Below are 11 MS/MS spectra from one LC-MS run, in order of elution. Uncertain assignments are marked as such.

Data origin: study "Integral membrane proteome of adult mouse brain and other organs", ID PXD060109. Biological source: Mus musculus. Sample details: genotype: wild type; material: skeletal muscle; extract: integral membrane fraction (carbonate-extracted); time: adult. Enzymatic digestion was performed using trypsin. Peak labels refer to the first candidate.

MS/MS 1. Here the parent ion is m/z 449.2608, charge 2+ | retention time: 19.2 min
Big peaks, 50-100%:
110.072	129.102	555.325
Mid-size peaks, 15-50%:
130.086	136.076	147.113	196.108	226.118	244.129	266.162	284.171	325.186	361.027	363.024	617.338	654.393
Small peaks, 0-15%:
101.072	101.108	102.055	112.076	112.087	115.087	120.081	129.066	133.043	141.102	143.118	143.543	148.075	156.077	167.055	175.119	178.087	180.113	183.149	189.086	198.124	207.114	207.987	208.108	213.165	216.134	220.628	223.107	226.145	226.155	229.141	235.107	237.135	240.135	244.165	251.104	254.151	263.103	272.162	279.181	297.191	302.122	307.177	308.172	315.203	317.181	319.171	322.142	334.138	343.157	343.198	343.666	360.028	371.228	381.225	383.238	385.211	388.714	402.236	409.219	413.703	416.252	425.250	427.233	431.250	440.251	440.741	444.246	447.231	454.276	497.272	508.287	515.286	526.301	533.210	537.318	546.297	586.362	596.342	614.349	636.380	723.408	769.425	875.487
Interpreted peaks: y(1) 147.113; y(2) 284.171; y(3) 383.238; y(4) 454.276; y(5) 555.325; y(6) 654.393; b(2) 244.129; b(3) 343.198; b(4) 444.246; b(5) 515.286; b(6) 614.349; y(1)-H2O 129.102; y(1)-NH3 130.086; y(2)-H2O 266.162; y(5)-H2O 537.318; y(6)-H2O 636.380; b(2)-H2O 226.118; b(3)-H2O 325.186; b(5)-H2O 497.272; b(6)-H2O 596.342; a(2) 216.134; a(3) 315.203; a(4) 416.252; precursor-H2O++ 440.251; precursor-NH3++ 440.741; int. VH 237.135; int. VTA-H2O 254.151; int. VTA 272.162; int. AVH 308.172; int. VTAV 371.228; int. TAVH 409.219; Imm-K 101.108; Imm-H 110.072
ID: [+27.9949]-SKVTAVHK
Match probability: 85%
Also possible: none
Modifications: formylation on the N-terminus | Theoretical neutral mass: 896.5080 Da | Order not fixed by the main ion series: S1-K2

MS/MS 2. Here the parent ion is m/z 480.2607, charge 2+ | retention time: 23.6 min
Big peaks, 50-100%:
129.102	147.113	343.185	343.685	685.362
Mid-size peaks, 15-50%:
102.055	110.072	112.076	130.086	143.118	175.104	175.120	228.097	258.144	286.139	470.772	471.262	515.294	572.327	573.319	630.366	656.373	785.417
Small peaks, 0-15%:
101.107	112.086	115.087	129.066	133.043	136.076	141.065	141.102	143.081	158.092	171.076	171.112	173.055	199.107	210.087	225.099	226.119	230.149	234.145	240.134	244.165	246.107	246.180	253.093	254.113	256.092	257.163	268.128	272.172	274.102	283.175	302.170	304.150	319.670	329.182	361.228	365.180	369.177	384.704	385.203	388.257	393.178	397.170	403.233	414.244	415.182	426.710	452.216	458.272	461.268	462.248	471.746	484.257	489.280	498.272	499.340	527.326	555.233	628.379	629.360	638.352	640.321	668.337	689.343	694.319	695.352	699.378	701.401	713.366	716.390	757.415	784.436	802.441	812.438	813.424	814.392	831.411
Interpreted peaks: y(1) 147.113; y(2) 246.180; y(5) 461.268; y(8) 716.390; y(9) 831.411; y(1)-H2O 129.102; y(1)-NH3 130.086; y(9)-NH3 814.392; b(2)-H2O 226.119; a(1) 101.107; precursor-H2O++ 471.262; precursor-NH3++ 471.746
ID: KS[+27.9949]APSTGGVK
Match probability: 35%
Also possible: none

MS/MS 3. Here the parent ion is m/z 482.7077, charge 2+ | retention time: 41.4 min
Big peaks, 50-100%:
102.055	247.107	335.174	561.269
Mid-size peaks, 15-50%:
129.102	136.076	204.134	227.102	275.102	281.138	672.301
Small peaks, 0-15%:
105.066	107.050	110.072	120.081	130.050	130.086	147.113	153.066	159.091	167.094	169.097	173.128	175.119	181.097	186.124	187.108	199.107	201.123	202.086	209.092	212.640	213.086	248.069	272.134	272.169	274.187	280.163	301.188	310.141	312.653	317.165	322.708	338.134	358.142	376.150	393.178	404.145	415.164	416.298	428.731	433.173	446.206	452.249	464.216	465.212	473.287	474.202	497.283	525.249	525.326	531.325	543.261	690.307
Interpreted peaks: y(1) 147.113; y(2) 204.134; y(3) 335.174; y(4) 464.216; y(5) 561.269; y(5)++ 281.138; y(6) 690.307; b(2) 275.102; b(3) 404.145; y(1)-H2O 129.102; y(1)-NH3 130.086; y(2)-H2O 186.124; y(2)-NH3 187.108; y(3)-H2O 317.165; y(4)-H2O 446.206; y(5)-H2O 543.261; y(5)-H2O++ 272.134; y(6)-H2O 672.301; a(2) 247.107; a(3) 376.150; int. EP-CO 199.107; int. EP-H2O 209.092; int. EP 227.102; int. PEM 358.142; int. PEMG 415.164; Imm-E 102.055; Imm-Y 136.076
ID: E[-18.0106]YEPEMGK
Match probability: 55%
Also possible: EYE[-18.0106]PEMGK, 35%

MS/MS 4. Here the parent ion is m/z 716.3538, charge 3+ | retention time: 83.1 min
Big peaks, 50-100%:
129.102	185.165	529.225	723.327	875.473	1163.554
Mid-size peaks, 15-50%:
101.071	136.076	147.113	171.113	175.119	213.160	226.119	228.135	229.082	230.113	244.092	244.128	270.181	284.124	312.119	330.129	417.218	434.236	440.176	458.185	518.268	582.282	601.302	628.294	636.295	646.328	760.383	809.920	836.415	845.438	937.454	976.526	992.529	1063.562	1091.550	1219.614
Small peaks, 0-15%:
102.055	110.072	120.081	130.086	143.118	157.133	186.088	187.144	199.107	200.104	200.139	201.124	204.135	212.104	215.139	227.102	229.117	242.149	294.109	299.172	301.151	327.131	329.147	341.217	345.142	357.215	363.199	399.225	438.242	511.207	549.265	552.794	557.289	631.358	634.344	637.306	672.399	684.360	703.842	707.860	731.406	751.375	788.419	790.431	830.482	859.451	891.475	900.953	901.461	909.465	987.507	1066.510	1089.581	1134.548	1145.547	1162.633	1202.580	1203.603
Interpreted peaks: y(1) 175.119; y(3) 363.199; y(4) 434.236; y(5) 549.265; y(6) 636.295; y(7) 723.327; y(8) 836.415; y(9) 937.454; y(10) 1066.510; y(11) 1163.554; y(11)++ 582.282; y(12)++ 646.328; y(13)++ 703.842; y(14)++ 760.383; y(15)++ 809.920; y(16)++ 845.438; y(17)++ 909.465; b(2) 229.082; b(3) 330.129; b(4) 458.185; b(5) 529.225; b(6) 628.294; y(11)-H2O 1145.547; y(14)-H2O++ 751.375; y(17)-NH3++ 900.953; b(3)-H2O 312.119; b(4)-H2O 440.176; int. AV-CO 143.118; int. AV 171.113; int. VL-CO 185.165; int. TL-CO 187.144; int. PE-CO 199.107; int. QA 200.104; int. LS 201.124; int. TQ-H2O 212.104; int. VL 213.160; int. TL 215.139; int. PE 227.102; int. LD 229.117; int. TQ 230.113; int. DK 244.128; int. QAV 299.172; int. ATQ 301.151; int. LDK 357.215; int. AVLD 399.225; Imm-Q 101.071; Imm-E 102.055; y(17)-NH3++ isotope 901.461
ID: [+27.9949]-EATQAVLDKPETLSSDASTR
Match probability: 90%
Also possible: none
Modifications: formylation on the N-terminus | Theoretical neutral mass: 2146.0390 Da | Order not fixed by the main ion series: E1-A2, S18-T19

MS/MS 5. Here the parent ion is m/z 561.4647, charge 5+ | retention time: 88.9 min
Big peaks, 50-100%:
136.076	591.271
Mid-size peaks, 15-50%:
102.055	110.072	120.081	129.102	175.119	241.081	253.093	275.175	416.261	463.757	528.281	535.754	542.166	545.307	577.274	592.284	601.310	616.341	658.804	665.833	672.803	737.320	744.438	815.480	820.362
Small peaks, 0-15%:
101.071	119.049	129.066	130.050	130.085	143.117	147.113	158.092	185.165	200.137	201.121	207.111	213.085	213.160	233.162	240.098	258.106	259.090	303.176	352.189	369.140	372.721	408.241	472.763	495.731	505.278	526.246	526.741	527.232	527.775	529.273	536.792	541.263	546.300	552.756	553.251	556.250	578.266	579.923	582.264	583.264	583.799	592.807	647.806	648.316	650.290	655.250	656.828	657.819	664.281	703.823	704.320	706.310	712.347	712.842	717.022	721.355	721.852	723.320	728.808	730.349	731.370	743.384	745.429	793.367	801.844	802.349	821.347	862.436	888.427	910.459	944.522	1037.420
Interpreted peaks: -
ID: none found

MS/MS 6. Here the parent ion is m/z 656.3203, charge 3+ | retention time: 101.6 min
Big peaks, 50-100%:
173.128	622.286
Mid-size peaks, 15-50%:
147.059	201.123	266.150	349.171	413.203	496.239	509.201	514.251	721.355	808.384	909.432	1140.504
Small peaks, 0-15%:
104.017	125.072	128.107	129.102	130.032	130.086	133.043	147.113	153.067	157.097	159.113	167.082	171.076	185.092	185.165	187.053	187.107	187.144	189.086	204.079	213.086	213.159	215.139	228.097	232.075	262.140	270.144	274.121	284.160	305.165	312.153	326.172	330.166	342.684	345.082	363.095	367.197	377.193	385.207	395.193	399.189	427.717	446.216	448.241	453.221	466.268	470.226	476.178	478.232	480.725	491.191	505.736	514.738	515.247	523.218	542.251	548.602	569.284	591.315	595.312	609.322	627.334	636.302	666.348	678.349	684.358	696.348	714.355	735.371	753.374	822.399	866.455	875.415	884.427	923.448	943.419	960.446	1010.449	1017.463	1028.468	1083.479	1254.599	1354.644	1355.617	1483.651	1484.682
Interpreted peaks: y(1) 147.113; y(2) 262.140; y(3) 349.171; y(4) 509.201; y(5) 622.286; y(6) 721.355; y(7) 808.384; y(8) 909.432; y(9) 1083.479; y(9)++ 542.251; y(10) 1140.504; y(12) 1354.644; b(2) 201.123; b(4) 385.207; b(7) 714.355; y(1)-H2O 129.102; y(1)-NH3 130.086; y(4)-H2O 491.191; y(8)-H2O++ 446.216; y(16)-NH3++ 875.415; b(4)-H2O 367.197; b(5)-H2O 466.268; b(6)-H2O 595.312; b(7)-H2O 696.348; b(9)-H2O 866.455; a(2) 173.128; int. PS-CO 157.097; int. SV-CO 159.113; int. PS-H2O 167.082; int. TS-H2O 171.076; int. PS 185.092; int. VI-CO 185.165; int. SV 187.107; int. TL-CO 187.144; int. TS 189.086; int. GC[+71.0371]-CO 204.079; int. VI 213.159; int. TL 215.139; int. GC[+71.0371] 232.075; int. PSV-H2O 266.150; int. IC[+57.0215] 274.121; int. PSV 284.160; int. VET-H2O 312.153; int. VET 330.166; int. C[+57.0215]SD 363.095; int. PSVE 413.203; int. IC[+57.0215]SD 476.178; int. PSVET 514.251; int. PSVETL 627.334; Imm-C(cam) 133.043
ID: SLPSVETLGC[+71.0371]TSVIC[+57.0215]SDK
Match probability: 90%
Also possible: none
Modifications: propionamide on C10 and carbamidomethylation on C15 | Theoretical neutral mass: 1965.9387 Da | Order not fixed by the main ion series: S1-L2, P3-S4, V5-E6

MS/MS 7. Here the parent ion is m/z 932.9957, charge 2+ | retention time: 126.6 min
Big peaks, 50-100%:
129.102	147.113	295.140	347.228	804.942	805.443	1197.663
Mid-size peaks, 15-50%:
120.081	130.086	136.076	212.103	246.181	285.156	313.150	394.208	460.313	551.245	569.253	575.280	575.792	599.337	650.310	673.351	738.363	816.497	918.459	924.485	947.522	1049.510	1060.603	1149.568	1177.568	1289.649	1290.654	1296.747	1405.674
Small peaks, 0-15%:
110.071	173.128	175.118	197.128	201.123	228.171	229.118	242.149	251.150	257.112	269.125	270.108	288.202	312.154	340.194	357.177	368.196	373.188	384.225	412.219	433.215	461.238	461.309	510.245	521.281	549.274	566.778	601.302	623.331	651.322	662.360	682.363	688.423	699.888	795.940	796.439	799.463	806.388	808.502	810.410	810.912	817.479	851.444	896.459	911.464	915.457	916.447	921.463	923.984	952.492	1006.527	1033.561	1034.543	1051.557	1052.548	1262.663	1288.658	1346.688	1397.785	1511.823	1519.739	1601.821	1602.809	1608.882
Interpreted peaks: y(1) 147.113; y(2) 246.181; y(3) 347.228; y(4) 460.313; y(6) 688.423; y(8) 947.522; y(9) 1060.603; y(10) 1197.663; y(10)++ 599.337; y(11) 1296.747; y(12) 1397.785; y(13) 1511.823; y(14) 1608.882; y(14)++ 804.942; b(2) 257.112; b(5) 569.253; b(8) 918.459; b(9) 1049.510; b(10) 1177.568; b(11) 1290.654; b(12) 1405.674; b(14)++ 810.410; y(1)-H2O 129.102; y(1)-NH3 130.086; y(2)-H2O 228.171; y(7)-NH3 799.463; y(14)-H2O++ 795.940; y(14)-NH3++ 796.439; b(5)-H2O 551.245; b(6)-H2O 650.310; b(14)-H2O 1601.821; a(2) 229.118; a(10) 1149.568; a(11) 1262.663; precursor-H2O++ 923.984; precursor-NH3++ 924.485; int. TV-CO 173.128; int. VP 197.128; int. TV 201.123; int. PN 212.103; int. QL 242.149; int. HL 251.150; int. PNT-H2O 295.140; int. PNT 313.150; int. QLD 357.177; int. LMQ 373.188; int. VPNT 412.219; int. HLMQ 510.245; int. PNTVH 549.274; int. PNTVHL 662.360; Imm-H 110.071; y(14)++ isotope 805.443; b(14)++ isotope 810.912
ID: [+27.9949]-EVPNTVHLMQLDITVK
Match probability: 90%
Also possible: none
Modifications: formylation on the N-terminus | Theoretical neutral mass: 1863.9764 Da | Order not fixed by the main ion series: E1-V2

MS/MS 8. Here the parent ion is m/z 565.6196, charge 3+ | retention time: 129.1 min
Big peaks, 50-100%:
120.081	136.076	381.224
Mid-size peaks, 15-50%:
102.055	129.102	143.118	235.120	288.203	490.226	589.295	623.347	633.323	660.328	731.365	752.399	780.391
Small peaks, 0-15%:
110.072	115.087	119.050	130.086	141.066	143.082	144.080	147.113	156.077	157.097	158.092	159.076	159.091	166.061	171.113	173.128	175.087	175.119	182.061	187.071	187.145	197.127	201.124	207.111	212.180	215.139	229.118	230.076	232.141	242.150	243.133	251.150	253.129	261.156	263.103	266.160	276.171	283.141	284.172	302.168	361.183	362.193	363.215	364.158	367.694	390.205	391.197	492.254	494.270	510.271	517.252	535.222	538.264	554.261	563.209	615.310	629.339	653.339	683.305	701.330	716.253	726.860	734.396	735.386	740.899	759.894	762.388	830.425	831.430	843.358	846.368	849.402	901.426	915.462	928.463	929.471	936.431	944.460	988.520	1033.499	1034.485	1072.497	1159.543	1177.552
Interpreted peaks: y(1) 147.113; y(2) 284.172; y(3) 381.224; y(4) 510.271; y(5) 623.347; y(6) 752.399; y(7) 915.462; y(9) 1177.552; y(11)++ 726.860; b(2) 243.133; b(3) 390.205; b(5) 633.323; b(6) 780.391; b(8) 1072.497; y(1)-H2O 129.102; y(1)-NH3 130.086; y(2)-H2O 266.160; y(3)-H2O 363.215; y(4)-H2O 492.254; y(6)-H2O++ 367.694; y(9)-H2O 1159.543; b(5)-H2O 615.310; b(6)-H2O 762.388; a(1) 102.055; a(2) 215.139; int. PH 235.120; int. DF 263.103; int. FK 276.171; int. FKD 391.197; int. FKDF 538.264; int. KDFY 554.261; Imm-H 110.072; Imm-F 120.081; Imm-Y 136.076
ID: [+27.9949]-TIFKDFYELEPHK
Match probability: 85%
Also possible: none
Modifications: formylation on the N-terminus | Theoretical neutral mass: 1693.8352 Da | Order not fixed by the main ion series: T1-I2

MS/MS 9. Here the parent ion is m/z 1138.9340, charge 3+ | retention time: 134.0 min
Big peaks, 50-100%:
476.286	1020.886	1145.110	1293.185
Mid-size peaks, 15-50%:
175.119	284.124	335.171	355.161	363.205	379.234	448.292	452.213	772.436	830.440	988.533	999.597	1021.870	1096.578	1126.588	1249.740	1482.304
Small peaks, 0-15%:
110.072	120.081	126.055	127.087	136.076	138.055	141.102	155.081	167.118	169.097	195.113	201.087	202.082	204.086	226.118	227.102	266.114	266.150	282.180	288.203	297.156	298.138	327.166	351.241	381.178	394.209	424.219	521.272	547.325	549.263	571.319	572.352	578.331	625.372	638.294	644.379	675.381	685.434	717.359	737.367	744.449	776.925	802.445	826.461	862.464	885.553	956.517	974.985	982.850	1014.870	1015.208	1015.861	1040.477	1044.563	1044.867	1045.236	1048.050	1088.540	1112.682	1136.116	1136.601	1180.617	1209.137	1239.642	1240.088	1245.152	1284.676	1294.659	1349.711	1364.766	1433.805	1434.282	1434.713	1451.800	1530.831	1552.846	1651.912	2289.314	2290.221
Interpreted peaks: y(1) 175.119; y(2) 288.203; y(5) 572.352; y(6) 685.434; y(8) 885.553; y(9) 999.597; y(10) 1112.682; y(11) 1249.740; y(11)++ 625.372; y(12) 1364.766; y(13) 1451.800; y(14) 1552.846; y(14)++ 776.925; y(15) 1651.912; y(15)++ 826.461; y(19)++ 1048.050; y(20)++ 1096.578; y(21)++ 1145.110; y(22)++ 1180.617; y(23)++ 1209.137; y(25)++ 1293.185; y(26)++ 1349.711; y(29)++ 1482.304; y(30)++ 1530.831; y(31)+++ 1044.563; b(2) 155.081; b(3) 284.124; b(4) 355.161; b(5) 452.213; b(6) 549.263; b(8) 717.359; b(9) 830.440; b(13) 1126.588; y(21)-NH3++ 1136.601; y(25)-NH3++ 1284.676; b(3)-H2O 266.114; a(2) 127.087; a(4) 327.166; a(5) 424.219; a(6) 521.272; a(9) 802.445; int. AP-CO 141.102; int. PP-CO 167.118; int. AP 169.097; int. PP 195.113; int. EA 201.087; int. NS 202.082; int. PAG 226.118; int. PE 227.102; int. APP 266.150; int. PAL 282.180; int. PAGA 297.156; int. PEA 298.138; int. APPP 363.205; int. PPAL 379.234; int. PAGAP 394.209; int. PPPAL 476.286; int. PPALPA 547.325; int. PPPC[+71.0371]TA 638.294; Imm-H 110.072
ID: GPEAPPPALPAGAPPPC[+71.0371]TAVTSDHLNSLLGNILR
Match probability: 70%
Also possible: none

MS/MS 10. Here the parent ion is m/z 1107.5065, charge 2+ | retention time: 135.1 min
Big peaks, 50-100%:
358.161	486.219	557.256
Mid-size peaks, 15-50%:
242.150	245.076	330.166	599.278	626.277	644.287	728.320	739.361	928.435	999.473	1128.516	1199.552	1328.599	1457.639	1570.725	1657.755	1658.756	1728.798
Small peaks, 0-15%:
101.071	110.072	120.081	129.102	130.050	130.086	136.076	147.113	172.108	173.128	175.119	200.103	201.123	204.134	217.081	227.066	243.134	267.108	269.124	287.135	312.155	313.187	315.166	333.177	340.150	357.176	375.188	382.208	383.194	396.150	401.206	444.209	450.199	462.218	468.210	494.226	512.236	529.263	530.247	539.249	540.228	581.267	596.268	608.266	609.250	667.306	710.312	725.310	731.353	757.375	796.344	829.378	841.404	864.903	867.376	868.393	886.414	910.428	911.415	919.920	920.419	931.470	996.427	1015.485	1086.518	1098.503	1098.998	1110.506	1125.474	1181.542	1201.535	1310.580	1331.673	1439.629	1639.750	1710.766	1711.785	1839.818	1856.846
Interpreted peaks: y(1) 147.113; y(2) 204.134; y(3) 333.177; y(4) 462.218; y(5) 599.278; y(6) 728.320; y(7) 841.404; y(8) 928.435; y(9) 999.473; y(10) 1128.516; y(11) 1199.552; y(12) 1328.599; y(13) 1457.639; y(14) 1570.725; y(15) 1657.755; y(15)++ 829.378; y(16) 1728.798; y(16)++ 864.903; y(17) 1856.846; b(2) 245.076; b(3) 358.161; b(4) 486.219; b(5) 557.256; b(6) 644.287; b(7) 757.375; b(8) 886.414; y(1)-H2O 129.102; y(1)-NH3 130.086; y(3)-H2O 315.166; y(4)-H2O 444.209; y(5)-H2O 581.267; y(6)-H2O 710.312; y(8)-H2O 910.428; y(8)-NH3 911.415; y(10)-H2O 1110.506; y(11)-H2O 1181.542; y(12)-H2O 1310.580; y(13)-H2O 1439.629; y(15)-H2O 1639.750; y(16)-H2O 1710.766; y(17)-NH3 1839.818; y(17)-H2O++ 919.920; y(17)-NH3++ 920.419; b(2)-H2O 227.066; b(3)-H2O 340.150; b(4)-H2O 468.210; b(5)-H2O 539.249; b(5)-NH3 540.228; b(6)-H2O 626.277; b(7)-H2O 739.361; a(2) 217.081; a(3) 330.166; a(5) 529.263; precursor-H2O++ 1098.503; precursor-NH3++ 1098.998; int. QA-CO 172.108; int. SL-CO 173.128; int. QA 200.103; int. SL 201.123; int. LQ 242.150; int. EL 243.134; int. EH 267.108; int. QAS-H2O 269.124; int. QAS 287.135; int. LQA 313.187; int. EHE 396.150; int. ASLE 401.206; Imm-Q 101.071; Imm-H 110.072; y(15) isotope 1658.756
ID: [+27.9949]-SELQASLEEAEASLEHEEGK
Match probability: 90%
Also possible: none
Modifications: formylation on the N-terminus | Theoretical neutral mass: 2212.9972 Da | Order not fixed by the main ion series: S1-E2

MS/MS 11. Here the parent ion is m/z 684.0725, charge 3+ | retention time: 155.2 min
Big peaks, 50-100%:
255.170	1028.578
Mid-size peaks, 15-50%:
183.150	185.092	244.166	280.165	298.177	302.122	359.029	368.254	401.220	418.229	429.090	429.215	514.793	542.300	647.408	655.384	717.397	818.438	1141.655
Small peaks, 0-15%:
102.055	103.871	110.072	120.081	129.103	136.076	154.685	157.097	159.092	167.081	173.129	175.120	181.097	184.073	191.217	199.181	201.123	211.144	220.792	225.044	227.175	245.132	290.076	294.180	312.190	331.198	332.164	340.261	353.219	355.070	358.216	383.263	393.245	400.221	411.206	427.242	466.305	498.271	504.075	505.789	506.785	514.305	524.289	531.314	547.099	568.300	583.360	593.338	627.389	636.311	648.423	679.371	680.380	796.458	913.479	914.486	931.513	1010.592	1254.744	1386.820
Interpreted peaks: y(2) 244.166; y(3) 331.198; y(4) 418.229; y(5) 531.314; y(6) 717.397; y(7) 818.438; y(9) 1028.578; y(9)++ 514.793; y(10) 1141.655; y(11) 1254.744; b(2) 255.170; b(3) 368.254; b(7) 796.458; y(1)-H2O 129.103; y(3)-H2O++ 157.097; y(4)-H2O 400.221; y(9)-H2O++ 505.789; b(6)-H2O 647.408; a(2) 227.175; a(3) 340.261; int. PS-H2O 167.081; int. SL-CO 173.129; int. LP-CO 183.150; int. PS 185.092; int. SL 201.123; int. LP 211.144; int. LM 245.132; int. LPS-H2O 280.165; int. PLT-H2O 294.180; int. LPS 298.177; int. PLT 312.190; int. SLM 332.164; int. LML 358.216; int. LTW 401.220; int. PSLM 429.215; int. PLTW 498.271; int. LTWL 514.305; int. PSLML 542.300; int. PSLMLL 655.384; Imm-W 159.092
ID: [+27.9949]-IILPSLMLLPLTWLSSPK
Match probability: 85%
Also possible: none
Modifications: formylation on the N-terminus | Theoretical neutral mass: 2049.1948 Da | Order not fixed by the main ion series: I1-I2, P4-M7, P10-L11, P17-K18